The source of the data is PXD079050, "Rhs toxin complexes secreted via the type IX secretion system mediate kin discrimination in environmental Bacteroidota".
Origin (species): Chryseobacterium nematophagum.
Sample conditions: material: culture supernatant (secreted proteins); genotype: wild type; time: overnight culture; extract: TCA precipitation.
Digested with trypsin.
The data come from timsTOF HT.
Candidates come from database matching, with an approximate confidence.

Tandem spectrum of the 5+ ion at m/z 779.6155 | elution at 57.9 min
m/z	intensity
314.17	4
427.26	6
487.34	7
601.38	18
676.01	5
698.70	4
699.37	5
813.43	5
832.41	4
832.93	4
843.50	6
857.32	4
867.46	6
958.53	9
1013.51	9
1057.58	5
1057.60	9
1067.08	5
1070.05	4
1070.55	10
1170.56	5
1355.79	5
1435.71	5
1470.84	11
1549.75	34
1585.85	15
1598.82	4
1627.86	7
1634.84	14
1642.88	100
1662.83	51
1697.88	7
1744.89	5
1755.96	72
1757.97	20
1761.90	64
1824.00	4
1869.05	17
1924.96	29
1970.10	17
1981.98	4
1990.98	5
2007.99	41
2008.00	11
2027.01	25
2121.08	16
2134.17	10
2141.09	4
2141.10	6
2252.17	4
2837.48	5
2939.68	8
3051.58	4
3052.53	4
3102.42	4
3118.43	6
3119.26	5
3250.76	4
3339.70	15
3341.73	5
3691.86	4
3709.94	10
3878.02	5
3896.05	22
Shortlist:
1. AIELKPDM[+15.9949]ANAHQNLVYTIIGDDAKVVDEINALRK: 0.99
Calculated mass: 3893.0357 Da
Precursor mass error: +1.4 ppm
Matched intensity: 73%
Cleavages seen: 19 of 34
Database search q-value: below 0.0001
Precursor neutral mass: 3893.041 Da
Labelled peaks:
y15: 1642.88
y16: 1755.96
b16: 1761.90
b15: 1662.83
b18-H2O: 2007.99
b14: 1549.75
b17: 1924.96
y5: 601.38
y18: 1970.10
y17: 1869.05
b19-H2O: 2121.08
y14: 1585.85
y30: 3339.70
a15: 1634.84
y13: 1470.84
y33: 3709.94
y8: 958.53
b18²⁺: 1013.51
y9: 1057.60
y4: 487.34
y7: 843.50
b4: 427.26
b16-NH3: 1744.89
b18³⁺: 676.01
y15-NH3²⁺: 813.43
y19²⁺: 1067.08
b13: 1435.71
b26: 2837.48
y12: 1355.79
b20: 2252.17
b28: 3051.58
b19²⁺: 1070.05